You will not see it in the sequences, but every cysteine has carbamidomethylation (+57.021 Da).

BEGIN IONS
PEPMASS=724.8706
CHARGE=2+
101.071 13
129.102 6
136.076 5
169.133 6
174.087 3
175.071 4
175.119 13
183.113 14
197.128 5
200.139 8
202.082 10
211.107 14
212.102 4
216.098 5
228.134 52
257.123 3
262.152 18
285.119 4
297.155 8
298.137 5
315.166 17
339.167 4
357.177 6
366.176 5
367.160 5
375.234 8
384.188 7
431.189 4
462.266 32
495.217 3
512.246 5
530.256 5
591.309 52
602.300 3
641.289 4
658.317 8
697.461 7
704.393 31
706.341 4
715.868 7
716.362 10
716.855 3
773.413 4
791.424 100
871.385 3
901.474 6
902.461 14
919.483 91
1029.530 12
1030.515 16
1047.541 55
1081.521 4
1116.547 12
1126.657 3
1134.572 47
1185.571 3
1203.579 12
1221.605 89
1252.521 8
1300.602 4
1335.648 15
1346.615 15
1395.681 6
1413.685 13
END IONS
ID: LNSSQQSIESLSR (prob. 0.99)
Modified residues: none
Formula: C58H101N19O24
Theoretical neutral mass: 1447.7267 Da
Mass error: -0.0 ppm
Order taken from the database: none
Assignments: y(1) 175.12; y(2) 262.15; y(3) 375.23; y(4) 462.27; y(5) 591.31; y(6) 704.39; y(7) 791.42; y(8) 919.48; y(9) 1047.54; y(10) 1134.57; y(11) 1221.61; y(12) 1335.65; b(2) 228.13; b(3) 315.17; b(5) 530.26; b(6) 658.32; y(7)-H2O 773.41; y(8)-H2O 901.47; y(8)-NH3 902.46; y(9)-H2O 1029.53; y(9)-NH3 1030.52; y(11)-H2O 2+ 602.30; b(2)-NH3 211.11; b(3)-H2O 297.16; b(3)-NH3 298.14; b(4)-H2O 384.19; b(5)-H2O 512.25; b(6)-NH3 641.29; a(2) 200.14; p-H2O 2+ 715.87; p-NH3 2+ 716.36; internal-NS-CO 174.09; internal-SS 175.07; internal-NS 202.08; internal-SQ 216.10; internal-QQ 257.12; internal-SSQQ 431.19; Imm-Q 101.07

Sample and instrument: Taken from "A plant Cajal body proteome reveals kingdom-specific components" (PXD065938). Organism(s): Nicotiana benthamiana. Sample conditions: material: leaf nuclear fractions and isolated Cajal bodies; extract: fluorescence-activated sorted nuclei and particles, crosslink reversed; method: label-free, Orbitrap Exploris 480, top20 HCD; pooled peak list. enzyme=trypsin. Peaks come from MaxQuant's processed lists, in which most multiply charged fragments are given as 1+.